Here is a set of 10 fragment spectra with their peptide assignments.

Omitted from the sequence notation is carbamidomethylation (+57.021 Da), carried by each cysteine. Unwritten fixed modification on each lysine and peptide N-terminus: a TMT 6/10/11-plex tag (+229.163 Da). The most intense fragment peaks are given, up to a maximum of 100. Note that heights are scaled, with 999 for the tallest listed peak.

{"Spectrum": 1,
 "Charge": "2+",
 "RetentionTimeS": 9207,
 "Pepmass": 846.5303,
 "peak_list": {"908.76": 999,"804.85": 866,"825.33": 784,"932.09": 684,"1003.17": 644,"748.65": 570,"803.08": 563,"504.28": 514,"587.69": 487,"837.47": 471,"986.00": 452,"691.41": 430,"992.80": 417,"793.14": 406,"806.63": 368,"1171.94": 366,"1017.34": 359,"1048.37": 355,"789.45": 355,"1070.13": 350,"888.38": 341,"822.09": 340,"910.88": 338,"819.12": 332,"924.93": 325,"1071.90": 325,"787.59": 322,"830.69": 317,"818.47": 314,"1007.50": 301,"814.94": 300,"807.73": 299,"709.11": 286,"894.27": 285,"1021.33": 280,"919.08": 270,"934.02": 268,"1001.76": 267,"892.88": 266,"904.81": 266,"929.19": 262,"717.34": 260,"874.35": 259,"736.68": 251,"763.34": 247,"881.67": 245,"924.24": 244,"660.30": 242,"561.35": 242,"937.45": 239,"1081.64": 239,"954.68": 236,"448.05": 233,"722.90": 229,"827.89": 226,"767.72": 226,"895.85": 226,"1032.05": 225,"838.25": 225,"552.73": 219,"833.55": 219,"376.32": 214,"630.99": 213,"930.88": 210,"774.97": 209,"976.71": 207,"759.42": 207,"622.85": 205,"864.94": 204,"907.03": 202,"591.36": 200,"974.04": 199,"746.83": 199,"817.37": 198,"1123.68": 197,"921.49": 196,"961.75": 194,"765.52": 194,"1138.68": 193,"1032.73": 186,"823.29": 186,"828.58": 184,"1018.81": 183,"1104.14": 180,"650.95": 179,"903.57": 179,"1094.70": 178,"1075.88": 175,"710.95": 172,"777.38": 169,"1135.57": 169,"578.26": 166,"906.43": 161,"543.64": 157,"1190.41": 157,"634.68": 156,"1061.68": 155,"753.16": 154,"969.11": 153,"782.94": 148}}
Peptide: FALVEVIAMIK
Conf.: 0.90
Calculated monoisotopic mass: 1691.0461 Da
Error: -0.0 ppm
Peak identities:
376.32: y1 +K
691.41: y4 +AMI
903.57: y6 +VI
1032.73: y7 +E
561.35: b3 +FAL
660.30: b4 +V
789.45: b5 +E
888.38: b6 +V
837.47: precursor-H2O++

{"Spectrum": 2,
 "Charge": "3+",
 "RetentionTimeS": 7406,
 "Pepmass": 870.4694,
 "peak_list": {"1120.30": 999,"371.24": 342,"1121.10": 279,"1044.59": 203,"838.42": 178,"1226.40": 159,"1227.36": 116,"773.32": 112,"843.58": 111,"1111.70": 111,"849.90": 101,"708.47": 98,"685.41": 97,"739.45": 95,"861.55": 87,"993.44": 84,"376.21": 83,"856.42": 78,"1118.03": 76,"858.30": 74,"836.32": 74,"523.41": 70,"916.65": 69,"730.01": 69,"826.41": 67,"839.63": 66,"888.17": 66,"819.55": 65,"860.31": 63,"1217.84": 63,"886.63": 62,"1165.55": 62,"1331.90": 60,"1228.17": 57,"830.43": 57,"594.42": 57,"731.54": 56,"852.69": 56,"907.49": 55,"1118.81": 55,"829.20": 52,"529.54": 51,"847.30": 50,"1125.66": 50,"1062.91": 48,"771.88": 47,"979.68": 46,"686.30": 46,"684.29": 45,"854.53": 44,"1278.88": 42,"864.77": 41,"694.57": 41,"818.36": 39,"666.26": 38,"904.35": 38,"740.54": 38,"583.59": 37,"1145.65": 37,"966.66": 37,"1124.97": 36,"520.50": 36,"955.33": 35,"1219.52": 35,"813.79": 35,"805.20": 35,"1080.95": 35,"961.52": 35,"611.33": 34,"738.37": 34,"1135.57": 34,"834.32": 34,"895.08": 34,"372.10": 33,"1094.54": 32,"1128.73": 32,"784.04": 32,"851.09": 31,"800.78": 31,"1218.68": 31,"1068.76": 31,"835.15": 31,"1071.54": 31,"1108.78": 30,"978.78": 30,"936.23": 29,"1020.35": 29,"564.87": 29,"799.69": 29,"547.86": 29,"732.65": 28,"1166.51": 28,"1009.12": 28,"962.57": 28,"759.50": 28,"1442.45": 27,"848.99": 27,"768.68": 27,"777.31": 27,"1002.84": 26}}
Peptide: MSYQVQQAINTCLKDPVR
Conf.: 0.99
Calculated monoisotopic mass: 2608.3871 Da
Error: -0.3 ppm
Peak identities:
371.24: y3 +PVR
843.58: y5 +KD
1217.84: y8 +TCL
1331.90: y9 +N
611.33: b3 +MSY
739.45: b4 +Q
838.42: b5 +V
966.66: b6 +Q
1094.54: b7 +Q
1165.55: b8 +A
1120.30: b15++
372.10: y3 13C
740.54: b4 13C
1166.51: b8 13C
1218.68: y8 13C

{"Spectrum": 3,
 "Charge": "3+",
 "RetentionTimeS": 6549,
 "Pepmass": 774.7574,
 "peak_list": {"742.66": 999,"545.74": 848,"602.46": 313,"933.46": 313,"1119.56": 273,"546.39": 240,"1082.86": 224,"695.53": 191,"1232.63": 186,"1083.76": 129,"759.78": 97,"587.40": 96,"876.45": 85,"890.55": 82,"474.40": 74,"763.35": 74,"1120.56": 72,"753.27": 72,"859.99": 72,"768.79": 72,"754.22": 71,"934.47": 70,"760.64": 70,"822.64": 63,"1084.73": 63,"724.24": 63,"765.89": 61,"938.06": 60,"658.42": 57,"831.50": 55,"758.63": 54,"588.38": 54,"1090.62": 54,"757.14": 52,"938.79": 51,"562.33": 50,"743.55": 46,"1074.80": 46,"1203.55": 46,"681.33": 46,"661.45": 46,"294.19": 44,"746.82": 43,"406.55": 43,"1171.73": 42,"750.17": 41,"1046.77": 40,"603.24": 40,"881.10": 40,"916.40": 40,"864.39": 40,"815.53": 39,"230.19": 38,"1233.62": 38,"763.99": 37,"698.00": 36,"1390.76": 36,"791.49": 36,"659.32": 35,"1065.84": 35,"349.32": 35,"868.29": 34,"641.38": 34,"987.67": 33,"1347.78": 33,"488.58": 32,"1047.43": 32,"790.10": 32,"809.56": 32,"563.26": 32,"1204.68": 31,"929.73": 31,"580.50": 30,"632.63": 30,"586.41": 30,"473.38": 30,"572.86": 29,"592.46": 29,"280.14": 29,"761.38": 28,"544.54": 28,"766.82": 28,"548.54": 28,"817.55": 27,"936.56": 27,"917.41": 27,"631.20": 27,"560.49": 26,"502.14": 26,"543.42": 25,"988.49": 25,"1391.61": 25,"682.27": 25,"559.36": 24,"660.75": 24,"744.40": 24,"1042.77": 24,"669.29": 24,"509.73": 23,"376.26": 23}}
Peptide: KPQYDIWGNTVNVSSR
Conf.: 0.99
Calculated monoisotopic mass: 2321.2534 Da
Error: -1.3 ppm
Peak identities:
562.33: y5
661.45: y6 +V
876.45: y8 +NT
933.46: y9 +G
1119.56: y10 +W
1232.63: y11 +I
587.40: b1 +K
1090.62: b5
545.74: b5++
602.46: b6++ +I
695.53: b7++ +W
831.50: b10++ +GNT
934.47: y9 13C
1120.56: y10 13C
1233.62: y11 13C

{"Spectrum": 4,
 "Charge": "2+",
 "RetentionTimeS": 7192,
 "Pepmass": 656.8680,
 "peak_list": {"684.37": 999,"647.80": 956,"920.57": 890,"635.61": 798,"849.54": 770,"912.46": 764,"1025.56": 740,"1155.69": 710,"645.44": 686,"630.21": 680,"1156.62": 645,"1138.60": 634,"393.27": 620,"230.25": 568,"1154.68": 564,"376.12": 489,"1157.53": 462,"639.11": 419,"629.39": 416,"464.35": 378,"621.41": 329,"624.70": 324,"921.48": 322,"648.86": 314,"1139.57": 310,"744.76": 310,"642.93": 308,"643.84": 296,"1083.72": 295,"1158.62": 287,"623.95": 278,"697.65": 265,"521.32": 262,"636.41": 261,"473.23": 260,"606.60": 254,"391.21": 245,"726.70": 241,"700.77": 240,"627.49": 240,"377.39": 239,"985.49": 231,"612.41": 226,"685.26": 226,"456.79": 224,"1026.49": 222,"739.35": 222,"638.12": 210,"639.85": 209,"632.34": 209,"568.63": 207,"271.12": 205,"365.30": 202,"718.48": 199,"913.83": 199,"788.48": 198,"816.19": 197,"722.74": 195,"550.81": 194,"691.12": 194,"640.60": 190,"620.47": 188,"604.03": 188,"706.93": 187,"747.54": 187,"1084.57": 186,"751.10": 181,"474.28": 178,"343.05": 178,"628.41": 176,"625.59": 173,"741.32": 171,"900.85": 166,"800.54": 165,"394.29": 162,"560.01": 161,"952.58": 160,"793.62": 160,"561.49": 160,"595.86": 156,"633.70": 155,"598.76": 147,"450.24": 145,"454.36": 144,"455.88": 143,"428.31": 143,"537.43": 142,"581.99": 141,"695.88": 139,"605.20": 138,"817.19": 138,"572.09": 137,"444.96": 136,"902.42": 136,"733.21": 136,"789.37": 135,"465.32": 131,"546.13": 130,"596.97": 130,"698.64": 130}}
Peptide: YAGYPMLIR
Conf.: 0.99
Calculated monoisotopic mass: 1311.7212 Da
Error: +0.2 ppm
Peak identities:
629.39: y5
849.54: y7 +GY
920.57: y8 +A
393.27: b1 +Y
464.35: b2 +A
521.32: b3 +G
684.37: b4 +Y
912.46: b6 +PM
1025.56: b7 +L
1138.60: b8 +I
612.41: y5-NH3
365.30: a1
647.80: precursor-H2O++
394.29: b1 13C
465.32: b2 13C
685.26: b4 13C
921.48: y8 13C
1026.49: b7 13C
1139.57: b8 13C

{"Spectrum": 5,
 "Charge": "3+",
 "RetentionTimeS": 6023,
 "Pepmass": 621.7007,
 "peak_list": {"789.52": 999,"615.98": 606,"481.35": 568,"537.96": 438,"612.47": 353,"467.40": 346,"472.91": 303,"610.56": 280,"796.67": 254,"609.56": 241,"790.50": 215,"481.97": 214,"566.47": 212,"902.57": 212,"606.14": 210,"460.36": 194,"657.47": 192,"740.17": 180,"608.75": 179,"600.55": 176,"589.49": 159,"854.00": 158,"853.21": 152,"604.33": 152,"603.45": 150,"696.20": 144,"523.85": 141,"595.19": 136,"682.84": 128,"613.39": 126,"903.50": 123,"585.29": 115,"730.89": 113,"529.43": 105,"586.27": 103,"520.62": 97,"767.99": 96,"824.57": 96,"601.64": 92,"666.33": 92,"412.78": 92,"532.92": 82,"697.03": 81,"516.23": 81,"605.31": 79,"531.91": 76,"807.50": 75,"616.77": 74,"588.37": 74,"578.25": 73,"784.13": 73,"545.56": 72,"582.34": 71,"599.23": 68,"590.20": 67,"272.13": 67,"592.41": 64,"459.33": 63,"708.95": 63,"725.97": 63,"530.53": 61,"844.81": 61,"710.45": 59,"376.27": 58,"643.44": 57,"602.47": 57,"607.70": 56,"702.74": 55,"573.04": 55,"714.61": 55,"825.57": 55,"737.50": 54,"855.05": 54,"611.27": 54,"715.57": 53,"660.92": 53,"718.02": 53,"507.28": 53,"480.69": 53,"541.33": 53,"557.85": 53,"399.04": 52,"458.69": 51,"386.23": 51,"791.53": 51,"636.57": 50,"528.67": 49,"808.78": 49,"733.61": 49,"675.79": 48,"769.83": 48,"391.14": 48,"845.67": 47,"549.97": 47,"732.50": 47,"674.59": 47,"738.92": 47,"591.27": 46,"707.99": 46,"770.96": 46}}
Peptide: RLPNNHIGISFIPR
Conf.: 0.99
Calculated monoisotopic mass: 1862.0842 Da
Error: -2.1 ppm
Peak identities:
272.13: y2 +PR
732.50: y6
789.52: y7 +G
902.57: y8 +I
520.62: y9++ +H
682.84: y12++ +PNN
710.45: b4
824.57: b5 +N
412.78: b5++
537.96: b7++ +HI
566.47: b8++ +G
666.33: b10++ +IS
740.17: b11++ +F
796.67: b12++ +I
481.35: b6++ or b2-H2O
615.98: precursor-H2O+++
790.50: y7 13C
825.57: b5 13C
903.50: y8 13C

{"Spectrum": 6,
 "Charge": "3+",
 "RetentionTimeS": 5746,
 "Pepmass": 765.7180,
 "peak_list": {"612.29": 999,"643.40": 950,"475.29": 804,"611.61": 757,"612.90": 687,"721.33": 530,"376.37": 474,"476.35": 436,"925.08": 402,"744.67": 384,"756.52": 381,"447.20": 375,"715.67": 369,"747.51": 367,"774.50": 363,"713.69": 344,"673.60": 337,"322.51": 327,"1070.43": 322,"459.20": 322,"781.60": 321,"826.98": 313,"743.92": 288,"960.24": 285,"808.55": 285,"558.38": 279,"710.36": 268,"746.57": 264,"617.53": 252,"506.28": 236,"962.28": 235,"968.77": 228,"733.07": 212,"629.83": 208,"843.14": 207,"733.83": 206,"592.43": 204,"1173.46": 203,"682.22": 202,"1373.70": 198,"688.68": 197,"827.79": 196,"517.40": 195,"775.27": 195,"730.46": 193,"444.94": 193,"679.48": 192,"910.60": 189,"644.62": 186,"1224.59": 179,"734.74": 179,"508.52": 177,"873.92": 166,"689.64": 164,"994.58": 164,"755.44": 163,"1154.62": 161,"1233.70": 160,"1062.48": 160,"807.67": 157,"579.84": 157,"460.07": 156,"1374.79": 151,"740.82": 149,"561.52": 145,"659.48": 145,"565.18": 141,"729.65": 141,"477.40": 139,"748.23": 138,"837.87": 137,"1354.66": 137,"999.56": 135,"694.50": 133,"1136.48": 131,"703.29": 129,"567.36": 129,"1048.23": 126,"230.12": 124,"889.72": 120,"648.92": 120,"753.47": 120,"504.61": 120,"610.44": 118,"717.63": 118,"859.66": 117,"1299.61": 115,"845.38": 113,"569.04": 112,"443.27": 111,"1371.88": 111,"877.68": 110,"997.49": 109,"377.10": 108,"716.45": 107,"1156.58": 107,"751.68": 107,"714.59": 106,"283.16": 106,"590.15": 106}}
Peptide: TEQQESDSVQCMPVAK
Conf.: 0.99
Calculated monoisotopic mass: 2294.1288 Da
Error: +1.5 ppm
Peak identities:
376.37: y1 +K
447.20: y2 +A
643.40: y4 +PV
322.51: y4++
774.50: y5 +M
1062.48: y7 +QC
845.38: b5
1233.70: b9
617.53: b9++
826.98: b12++ +QCM
925.08: b14++ +PV
756.52: y5-H2O

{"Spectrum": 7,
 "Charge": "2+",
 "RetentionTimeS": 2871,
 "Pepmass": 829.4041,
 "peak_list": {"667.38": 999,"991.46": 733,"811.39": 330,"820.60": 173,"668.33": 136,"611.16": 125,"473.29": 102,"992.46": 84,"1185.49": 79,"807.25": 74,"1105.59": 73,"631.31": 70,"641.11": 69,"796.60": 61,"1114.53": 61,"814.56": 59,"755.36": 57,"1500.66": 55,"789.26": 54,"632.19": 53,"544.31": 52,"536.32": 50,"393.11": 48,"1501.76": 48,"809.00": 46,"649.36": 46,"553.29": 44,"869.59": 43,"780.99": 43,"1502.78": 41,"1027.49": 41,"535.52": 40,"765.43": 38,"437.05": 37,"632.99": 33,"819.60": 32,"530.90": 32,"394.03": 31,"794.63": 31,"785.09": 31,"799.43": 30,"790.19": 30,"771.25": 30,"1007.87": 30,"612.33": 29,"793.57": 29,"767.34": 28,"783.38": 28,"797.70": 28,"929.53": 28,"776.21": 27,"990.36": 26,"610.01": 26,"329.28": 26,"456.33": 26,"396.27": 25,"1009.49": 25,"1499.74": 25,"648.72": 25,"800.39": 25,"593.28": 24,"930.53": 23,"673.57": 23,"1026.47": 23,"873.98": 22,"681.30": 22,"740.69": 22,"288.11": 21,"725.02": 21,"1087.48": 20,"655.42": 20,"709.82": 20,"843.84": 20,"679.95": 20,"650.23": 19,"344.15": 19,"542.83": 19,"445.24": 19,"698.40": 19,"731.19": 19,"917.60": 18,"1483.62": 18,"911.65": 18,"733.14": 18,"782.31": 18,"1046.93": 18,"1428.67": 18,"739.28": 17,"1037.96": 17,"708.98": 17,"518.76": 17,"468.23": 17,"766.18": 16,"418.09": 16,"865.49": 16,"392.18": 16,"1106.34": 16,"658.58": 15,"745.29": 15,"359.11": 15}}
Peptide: GGEASGTSDGGPPPSR
Conf.: 0.99
Calculated monoisotopic mass: 1656.7906 Da
Error: +1.8 ppm
Peak identities:
456.33: y4
553.29: y5 +P
667.38: y7 +GG
1027.49: y11
1114.53: y12 +S
473.29: b3 +GGE
544.31: b4 +A
631.31: b5 +S
991.46: b9
1105.59: b11 +GG
536.32: y5-NH3
649.36: y7-H2O
765.43: y8-NH3
1009.49: y11-H2O
1087.48: b11-H2O
820.60: precursor-H2O++
650.23: y7-H2O 13C
668.33: y7 13C
992.46: b9 13C

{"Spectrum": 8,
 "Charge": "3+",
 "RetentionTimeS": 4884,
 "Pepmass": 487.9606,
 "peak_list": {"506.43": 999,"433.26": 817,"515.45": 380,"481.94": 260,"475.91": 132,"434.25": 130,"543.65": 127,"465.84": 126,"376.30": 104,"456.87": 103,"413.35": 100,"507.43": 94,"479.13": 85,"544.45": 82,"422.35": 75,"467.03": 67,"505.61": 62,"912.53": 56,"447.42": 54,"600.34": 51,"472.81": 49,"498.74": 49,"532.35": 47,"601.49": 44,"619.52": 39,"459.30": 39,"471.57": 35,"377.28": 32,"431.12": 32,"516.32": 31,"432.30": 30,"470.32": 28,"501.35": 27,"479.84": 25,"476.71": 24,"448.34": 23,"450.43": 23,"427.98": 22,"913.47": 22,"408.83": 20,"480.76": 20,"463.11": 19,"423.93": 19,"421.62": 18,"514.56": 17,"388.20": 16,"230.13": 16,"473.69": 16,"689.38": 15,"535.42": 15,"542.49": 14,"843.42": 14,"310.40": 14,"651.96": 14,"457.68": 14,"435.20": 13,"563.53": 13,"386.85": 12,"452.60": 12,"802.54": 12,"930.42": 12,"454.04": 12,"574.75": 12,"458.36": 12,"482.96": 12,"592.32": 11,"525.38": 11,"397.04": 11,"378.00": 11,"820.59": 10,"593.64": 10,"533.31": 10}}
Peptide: TGVPSTASVGK
Conf.: 0.90
Lower-ranked matches: STQPISSVGK (confidence 0.05)
Calculated monoisotopic mass: 1460.8604 Da
Error: -0.3 ppm
Peak identities, taking the likeliest candidate:
376.30: y1 +K
433.26: y2 +G
532.35: y3 +V
619.52: y4 +S
422.35: b7++
465.84: b8++ +S
515.45: b9++ +V
543.65: b10++ +G
413.35: b7-H2O++
912.53: b8-H2O
456.87: b8-H2O++
506.43: b9-H2O++
459.30: a3
481.94: precursor-H2O+++
377.28: y1 13C
434.25: y2 13C
533.31: y3 13C
913.47: b8-H2O 13C

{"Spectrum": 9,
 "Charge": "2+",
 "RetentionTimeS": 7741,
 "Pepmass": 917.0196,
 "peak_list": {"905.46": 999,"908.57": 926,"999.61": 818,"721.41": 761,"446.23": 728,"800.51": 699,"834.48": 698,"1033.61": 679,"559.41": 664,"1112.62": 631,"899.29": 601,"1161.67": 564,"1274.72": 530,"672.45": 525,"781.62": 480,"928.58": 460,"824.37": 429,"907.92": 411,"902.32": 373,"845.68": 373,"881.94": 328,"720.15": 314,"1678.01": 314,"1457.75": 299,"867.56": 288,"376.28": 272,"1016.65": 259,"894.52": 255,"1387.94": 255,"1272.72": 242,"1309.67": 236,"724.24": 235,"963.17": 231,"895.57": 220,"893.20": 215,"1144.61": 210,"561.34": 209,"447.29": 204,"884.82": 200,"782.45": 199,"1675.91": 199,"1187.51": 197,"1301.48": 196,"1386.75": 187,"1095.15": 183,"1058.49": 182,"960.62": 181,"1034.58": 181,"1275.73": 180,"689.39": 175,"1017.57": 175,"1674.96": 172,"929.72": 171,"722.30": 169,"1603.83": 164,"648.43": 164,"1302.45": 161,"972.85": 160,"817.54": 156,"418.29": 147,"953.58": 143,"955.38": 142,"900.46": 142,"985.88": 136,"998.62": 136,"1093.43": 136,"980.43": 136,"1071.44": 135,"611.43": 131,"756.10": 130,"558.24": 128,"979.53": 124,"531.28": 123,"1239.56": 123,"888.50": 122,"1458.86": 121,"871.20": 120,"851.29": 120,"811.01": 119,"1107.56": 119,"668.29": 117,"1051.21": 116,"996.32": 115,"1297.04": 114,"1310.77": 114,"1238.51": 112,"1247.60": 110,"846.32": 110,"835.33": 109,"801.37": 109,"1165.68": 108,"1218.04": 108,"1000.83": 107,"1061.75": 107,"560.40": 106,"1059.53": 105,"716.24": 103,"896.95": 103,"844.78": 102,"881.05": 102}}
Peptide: SELLQQALCNAK
Conf.: 0.99
Calculated monoisotopic mass: 1832.0232 Da
Error: +0.8 ppm
Peak identities:
376.28: y1 +K
447.29: y2 +A
561.34: y3 +N
721.41: y4 +C
834.48: y5 +L
905.46: y6 +A
1033.61: y7 +Q
1161.67: y8 +Q
1274.72: y9 +L
1387.94: y10 +L
446.23: b2 +SE
559.41: b3 +L
672.45: b4 +L
800.51: b5 +Q
928.58: b6 +Q
999.61: b7 +A
1112.62: b8 +L
1272.72: b9 +C
1386.75: b10 +N
1457.75: b11 +A
888.50: y6-NH3
1144.61: y8-NH3
418.29: a2
531.28: a3
907.92: precursor-H2O++
560.40: b3 13C
722.30: y4 13C
801.37: b5 13C
835.33: y5 13C
929.72: b6 13C
1034.58: y7 13C
1275.73: y9 13C
1458.86: b11 13C

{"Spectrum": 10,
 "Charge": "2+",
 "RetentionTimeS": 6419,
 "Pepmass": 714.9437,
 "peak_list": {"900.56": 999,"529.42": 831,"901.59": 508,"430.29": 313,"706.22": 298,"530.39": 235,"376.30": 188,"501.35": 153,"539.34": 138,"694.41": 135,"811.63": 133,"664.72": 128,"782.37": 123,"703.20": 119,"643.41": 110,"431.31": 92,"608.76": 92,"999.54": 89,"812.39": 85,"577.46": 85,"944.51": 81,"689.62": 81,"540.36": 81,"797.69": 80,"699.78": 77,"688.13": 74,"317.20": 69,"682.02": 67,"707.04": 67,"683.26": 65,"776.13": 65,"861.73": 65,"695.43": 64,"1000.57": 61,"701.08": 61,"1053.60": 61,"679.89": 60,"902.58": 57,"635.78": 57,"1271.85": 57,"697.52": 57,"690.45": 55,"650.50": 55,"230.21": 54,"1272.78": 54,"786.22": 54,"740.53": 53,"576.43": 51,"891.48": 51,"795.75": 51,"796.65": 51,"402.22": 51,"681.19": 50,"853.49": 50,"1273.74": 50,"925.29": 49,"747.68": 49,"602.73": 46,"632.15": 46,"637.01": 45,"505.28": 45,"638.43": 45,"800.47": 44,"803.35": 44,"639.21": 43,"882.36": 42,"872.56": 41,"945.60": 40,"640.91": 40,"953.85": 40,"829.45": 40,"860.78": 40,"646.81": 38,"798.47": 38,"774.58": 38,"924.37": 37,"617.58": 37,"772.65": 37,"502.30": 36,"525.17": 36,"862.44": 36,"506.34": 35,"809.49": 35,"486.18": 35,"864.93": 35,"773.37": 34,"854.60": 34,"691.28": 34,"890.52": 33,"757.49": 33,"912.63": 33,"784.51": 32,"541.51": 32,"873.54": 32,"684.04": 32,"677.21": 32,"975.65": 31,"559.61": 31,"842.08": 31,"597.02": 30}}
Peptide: SLVPGGIAEK
Conf.: 0.99
Calculated monoisotopic mass: 1427.8754 Da
Error: -1.8 ppm
Peak identities:
376.30: y1 +K
505.28: y2 +E
576.43: y3 +A
689.62: y4 +I
900.56: y7 +PGG
999.54: y8 +V
317.20: b1 +S
430.29: b2 +L
529.42: b3 +V
740.53: b6 +PGG
853.49: b7 +I
1053.60: b9 +AE
501.35: a3
706.22: precursor-H2O++
431.31: b2 13C
530.39: b3 13C
854.60: b7 13C
901.59: y7 13C
1000.57: y8 13C

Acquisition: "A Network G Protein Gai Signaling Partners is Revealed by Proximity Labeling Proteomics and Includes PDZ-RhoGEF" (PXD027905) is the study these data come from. The sample comes from Homo sapiens. The proteins underwent trypsin digestion. Instrument: Orbitrap Fusion; fragmentation: CID. Low-resolution MS/MS; allow 0.5 m/z on fragment masses.